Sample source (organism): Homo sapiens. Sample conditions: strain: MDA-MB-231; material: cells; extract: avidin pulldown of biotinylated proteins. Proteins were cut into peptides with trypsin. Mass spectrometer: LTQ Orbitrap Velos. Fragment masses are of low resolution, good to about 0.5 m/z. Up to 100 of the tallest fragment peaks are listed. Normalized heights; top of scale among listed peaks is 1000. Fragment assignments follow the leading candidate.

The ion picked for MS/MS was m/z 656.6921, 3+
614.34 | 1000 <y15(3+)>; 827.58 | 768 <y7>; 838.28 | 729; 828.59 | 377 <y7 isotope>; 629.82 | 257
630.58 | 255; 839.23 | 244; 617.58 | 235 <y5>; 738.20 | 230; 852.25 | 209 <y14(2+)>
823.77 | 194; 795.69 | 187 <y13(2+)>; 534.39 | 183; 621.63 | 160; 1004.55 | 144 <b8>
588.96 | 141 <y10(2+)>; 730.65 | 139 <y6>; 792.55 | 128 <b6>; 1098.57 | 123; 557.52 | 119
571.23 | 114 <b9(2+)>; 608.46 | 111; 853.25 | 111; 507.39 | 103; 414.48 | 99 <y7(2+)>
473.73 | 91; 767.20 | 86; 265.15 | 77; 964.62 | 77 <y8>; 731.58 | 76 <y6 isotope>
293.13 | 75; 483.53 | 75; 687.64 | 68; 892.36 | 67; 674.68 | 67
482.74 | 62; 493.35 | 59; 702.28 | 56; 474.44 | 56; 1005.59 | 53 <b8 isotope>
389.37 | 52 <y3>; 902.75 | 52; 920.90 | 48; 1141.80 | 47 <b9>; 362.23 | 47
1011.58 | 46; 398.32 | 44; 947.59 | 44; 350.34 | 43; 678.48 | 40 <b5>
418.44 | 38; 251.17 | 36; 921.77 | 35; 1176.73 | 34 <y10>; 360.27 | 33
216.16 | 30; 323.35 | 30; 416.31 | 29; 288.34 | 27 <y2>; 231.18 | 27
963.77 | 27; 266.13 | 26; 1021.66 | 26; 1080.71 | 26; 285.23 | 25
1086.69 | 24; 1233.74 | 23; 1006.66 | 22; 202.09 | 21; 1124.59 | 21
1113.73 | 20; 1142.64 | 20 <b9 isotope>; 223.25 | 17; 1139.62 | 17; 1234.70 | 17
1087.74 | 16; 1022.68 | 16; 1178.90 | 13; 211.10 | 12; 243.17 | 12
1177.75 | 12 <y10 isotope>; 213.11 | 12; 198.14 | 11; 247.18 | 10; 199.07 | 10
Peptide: KHLE[Carbamidomethyl]INPDHPIVETLR [0.35]; or KH[Carbamidomethyl]LEINPDHPIVETLR [0.20]; or [Carbamidomethyl]-KHLEINPDHPIVETLR [0.10]; or K[Carbamidomethyl]HLEINPDHPIVETLR [0.05]; or something unlisted [0.30]
Observed mass: 1967.054 Da